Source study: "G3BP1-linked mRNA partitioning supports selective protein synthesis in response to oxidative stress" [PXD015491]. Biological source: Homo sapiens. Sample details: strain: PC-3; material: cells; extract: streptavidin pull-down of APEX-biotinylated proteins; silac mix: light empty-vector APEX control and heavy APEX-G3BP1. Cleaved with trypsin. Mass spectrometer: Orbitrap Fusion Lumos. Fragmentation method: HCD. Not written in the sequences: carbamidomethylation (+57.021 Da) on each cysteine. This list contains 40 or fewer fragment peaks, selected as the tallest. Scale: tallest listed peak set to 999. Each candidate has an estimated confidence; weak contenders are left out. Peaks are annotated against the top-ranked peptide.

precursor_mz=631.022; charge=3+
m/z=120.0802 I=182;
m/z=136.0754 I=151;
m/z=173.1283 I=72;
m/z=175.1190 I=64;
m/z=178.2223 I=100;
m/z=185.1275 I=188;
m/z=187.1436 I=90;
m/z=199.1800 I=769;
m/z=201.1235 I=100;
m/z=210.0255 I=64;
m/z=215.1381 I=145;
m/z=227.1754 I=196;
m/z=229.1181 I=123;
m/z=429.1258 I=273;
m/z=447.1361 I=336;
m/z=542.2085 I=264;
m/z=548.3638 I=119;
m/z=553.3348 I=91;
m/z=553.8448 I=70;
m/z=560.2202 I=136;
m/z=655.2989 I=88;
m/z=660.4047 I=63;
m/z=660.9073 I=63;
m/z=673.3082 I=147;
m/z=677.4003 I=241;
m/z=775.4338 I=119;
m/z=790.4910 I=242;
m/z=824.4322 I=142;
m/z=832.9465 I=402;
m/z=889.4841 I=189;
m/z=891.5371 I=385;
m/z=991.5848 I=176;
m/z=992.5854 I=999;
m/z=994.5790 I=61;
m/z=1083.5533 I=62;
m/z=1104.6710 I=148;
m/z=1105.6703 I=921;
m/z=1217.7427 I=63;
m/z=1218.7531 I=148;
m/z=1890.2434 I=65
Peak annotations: 185.13 y1, 187.14 int(TI-CO), 199.18 a2, 201.12 int(LD-CO), 215.14 int(TI), 227.18 b2, 229.12 int(LD), 447.14 int(DDDT), 548.36 y4, 553.33 y9^2, 655.30 b6-H2O, 660.40 y11^2, 660.91 y11^2+i, 673.31 b6, 677.40 y5, 775.43 y13^2, 790.49 y6, 824.43 y14-NH3^2, 832.95 y14^2, 889.48 y15^2, 891.54 y7, 992.59 y8, 1083.55 b10-H2O, 1105.67 y9, 1218.75 y10
Peptide candidates:
1) ILDDDTIITTLENLK[+8.0142]R[+10.0083], 0.99
Mods: a heavy SILAC label on K15 and a heavy SILAC label on R16
Elemental formula: C69[13C]12H141N15[15N]6O29
Calculated mass: 1890.0429 Da
Share of listed intensity explained: 77%
Cleavages seen: 12 of 15
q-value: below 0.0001